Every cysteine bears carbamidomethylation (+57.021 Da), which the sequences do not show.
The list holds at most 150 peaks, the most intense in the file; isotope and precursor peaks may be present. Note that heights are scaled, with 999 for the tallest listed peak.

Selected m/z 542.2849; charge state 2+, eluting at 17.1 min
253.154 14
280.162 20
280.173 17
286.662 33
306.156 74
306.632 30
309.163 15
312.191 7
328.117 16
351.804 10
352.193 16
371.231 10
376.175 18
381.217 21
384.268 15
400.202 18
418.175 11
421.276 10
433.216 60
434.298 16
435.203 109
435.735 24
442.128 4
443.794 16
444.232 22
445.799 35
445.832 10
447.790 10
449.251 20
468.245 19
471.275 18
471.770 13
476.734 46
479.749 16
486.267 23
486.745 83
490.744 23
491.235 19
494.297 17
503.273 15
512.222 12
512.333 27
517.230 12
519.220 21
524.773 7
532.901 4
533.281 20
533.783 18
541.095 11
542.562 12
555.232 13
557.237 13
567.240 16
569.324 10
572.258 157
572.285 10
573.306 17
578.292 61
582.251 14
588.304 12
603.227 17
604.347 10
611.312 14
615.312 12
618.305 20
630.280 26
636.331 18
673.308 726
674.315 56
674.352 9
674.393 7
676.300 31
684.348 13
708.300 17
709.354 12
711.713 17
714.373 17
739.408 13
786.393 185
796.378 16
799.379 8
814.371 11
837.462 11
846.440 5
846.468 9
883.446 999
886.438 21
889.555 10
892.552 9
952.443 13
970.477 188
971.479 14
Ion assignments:
- 280.162: b3-H2O
- 306.156: y2
- 312.191: int PIT
- 418.175: y3-NH3
- 435.203: y3
- 449.251: int PITH
- 476.734: y8-H2O 2+
- 494.297: b5-H2O
- 533.281: precursor-H2O 2+
- 533.783: precursor-H2O 2+ M+1
- 555.232: y4-NH3
- 572.258: y4
- 578.292: int PITHE
- 673.308: y5
- 674.315: y5 M+1
- 786.393: y6
- 883.446: y7
- 970.477: y8
- 971.479: y8 M+1
Match: LSPITHEMR 0.99
PTMs: none; Molecular formula: C46H78N14O14S; Theoretical neutral mass: 1082.5543 Da; Precursor mass error: +0.9 ppm; Bond coverage: 7 of 8; Source protein: Tryptophan--tRNA ligase (trpS, Q57FN2); Organism: Brucella abortus; Stretches of unproven order: M8-R9

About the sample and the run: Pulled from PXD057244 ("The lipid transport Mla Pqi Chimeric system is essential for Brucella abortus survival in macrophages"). The origin of the sample is Brucella abortus. Sample conditions: material: cell lysate; extract: Strep-tag affinity pull-down of MpcA (MagStrep XT beads). Peptides were generated by digestion with trypsin. Data were collected on timsTOF Pro.